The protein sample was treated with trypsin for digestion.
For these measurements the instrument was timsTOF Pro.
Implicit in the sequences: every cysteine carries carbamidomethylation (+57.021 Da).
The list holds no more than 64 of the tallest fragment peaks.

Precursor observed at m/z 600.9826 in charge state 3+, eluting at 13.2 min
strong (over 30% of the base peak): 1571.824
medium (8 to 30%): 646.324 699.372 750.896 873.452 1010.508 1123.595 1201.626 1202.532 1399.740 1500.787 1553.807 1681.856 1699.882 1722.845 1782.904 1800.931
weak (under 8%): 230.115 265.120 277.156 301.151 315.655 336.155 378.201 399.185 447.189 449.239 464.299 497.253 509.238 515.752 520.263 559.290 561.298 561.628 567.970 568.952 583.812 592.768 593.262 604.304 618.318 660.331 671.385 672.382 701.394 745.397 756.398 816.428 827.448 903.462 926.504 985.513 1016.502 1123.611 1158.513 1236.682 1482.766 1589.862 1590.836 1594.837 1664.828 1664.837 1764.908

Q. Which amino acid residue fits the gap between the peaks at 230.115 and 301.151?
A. That is a gap of 71.036, so it matches alanine (A) (residue mass 71.037).

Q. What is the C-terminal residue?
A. Arginine [R].

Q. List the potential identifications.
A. TQATYLLHGAVSQQQR (confidence 99%)

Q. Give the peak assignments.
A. 230.115 (b2) | 265.120 (internal TY) | 277.156 (internal YL) | 301.151 (b3) | 336.155 (internal ATY) | 378.201 (internal TYL) | 449.239 (internal ATYL) | 520.263 (b10-NH3++) | 559.290 (y4) | 646.324 (y5) | 660.331 (b6-H2O) | 745.397 (y6) | 750.896 (y13++) | 816.428 (y7) | 873.452 (y8) | 985.513 (b9) | 1010.508 (y9) | 1123.595 (y10) | 1236.682 (y11) | 1399.740 (y12) | 1482.766 (y13-H2O) | 1500.787 (y13) | 1553.807 (y14-H2O) | 1571.824 (y14) | 1681.856 (y15-H2O) | 1699.882 (y15) | 1800.931 (precursor)

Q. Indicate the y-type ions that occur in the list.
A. y4, y5, y6, y7, y8, y9, y10, y11, y12, y13, y14 and y15.

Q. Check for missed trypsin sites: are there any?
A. It has none.